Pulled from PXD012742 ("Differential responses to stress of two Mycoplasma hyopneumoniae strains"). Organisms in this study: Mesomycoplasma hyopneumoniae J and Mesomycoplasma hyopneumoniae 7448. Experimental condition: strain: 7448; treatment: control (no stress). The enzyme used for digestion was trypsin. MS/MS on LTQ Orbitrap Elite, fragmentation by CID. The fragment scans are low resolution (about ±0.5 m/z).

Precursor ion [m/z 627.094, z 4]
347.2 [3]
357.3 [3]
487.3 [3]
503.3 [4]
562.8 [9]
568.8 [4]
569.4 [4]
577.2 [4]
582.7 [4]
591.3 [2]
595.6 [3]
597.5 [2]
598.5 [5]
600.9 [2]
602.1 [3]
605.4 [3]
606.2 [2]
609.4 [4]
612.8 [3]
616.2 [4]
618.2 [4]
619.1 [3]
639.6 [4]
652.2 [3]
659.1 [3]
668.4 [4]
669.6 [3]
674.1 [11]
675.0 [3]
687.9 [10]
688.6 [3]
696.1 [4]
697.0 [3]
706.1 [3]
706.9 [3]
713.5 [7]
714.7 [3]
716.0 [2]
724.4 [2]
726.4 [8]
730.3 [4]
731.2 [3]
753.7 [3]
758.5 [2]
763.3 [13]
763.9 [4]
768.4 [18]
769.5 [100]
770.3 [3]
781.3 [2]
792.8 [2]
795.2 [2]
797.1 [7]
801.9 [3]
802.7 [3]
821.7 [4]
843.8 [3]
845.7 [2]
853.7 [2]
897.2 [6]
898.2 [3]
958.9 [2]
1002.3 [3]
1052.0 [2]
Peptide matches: {"TVEDFPKKGISFKDISPLLADGK": "99%"}
Monoisotopic mass: 2504.3526 Da
Bond coverage: 5 of 22
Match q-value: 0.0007
Protein: Adenine phosphoribosyltransferase (apt, Q4AAL9)
Species: Mesomycoplasma hyopneumoniae
Order not fixed by the main ion series: T1-V2, E3-D4, F5-S16, P17-L18, L19-D21, G22-K23
Fragment annotation:
347.2 [3] = unassigned
357.3 [3] = unassigned
487.3 [3] = unassigned
503.3 [4] = y5
562.8 [9] = unassigned
568.8 [4] = unassigned
569.4 [4] = unassigned
577.2 [4] = unassigned
582.7 [4] = unassigned
591.3 [2] = unassigned
595.6 [3] = unassigned
597.5 [2] = unassigned
598.5 [5] = unassigned
600.9 [2] = unassigned
602.1 [3] = unassigned
605.4 [3] = unassigned
606.2 [2] = unassigned
609.4 [4] = unassigned
612.8 [3] = unassigned
616.2 [4] = unassigned
618.2 [4] = unassigned
619.1 [3] = unassigned
639.6 [4] = unassigned
652.2 [3] = unassigned
659.1 [3] = unassigned
668.4 [4] = unassigned
669.6 [3] = unassigned
674.1 [11] = unassigned
675.0 [3] = unassigned
687.9 [10] = y19(3+)
688.6 [3] = unassigned
696.1 [4] = unassigned
697.0 [3] = unassigned
706.1 [3] = unassigned
706.9 [3] = unassigned
713.5 [7] = y7
714.7 [3] = y7 M+1
716.0 [2] = unassigned
724.4 [2] = unassigned
726.4 [8] = unassigned
730.3 [4] = unassigned
731.2 [3] = unassigned
753.7 [3] = unassigned
758.5 [2] = unassigned
763.3 [13] = y21-H2O(3+)
763.9 [4] = unassigned
768.4 [18] = b21(3+)
769.5 [100] = y21(3+)
770.3 [3] = unassigned
781.3 [2] = unassigned
792.8 [2] = unassigned
795.2 [2] = unassigned
797.1 [7] = unassigned
801.9 [3] = unassigned
802.7 [3] = unassigned
821.7 [4] = unassigned
843.8 [3] = unassigned
845.7 [2] = unassigned
853.7 [2] = unassigned
897.2 [6] = unassigned
898.2 [3] = unassigned
958.9 [2] = unassigned
1002.3 [3] = unassigned
1052.0 [2] = unassigned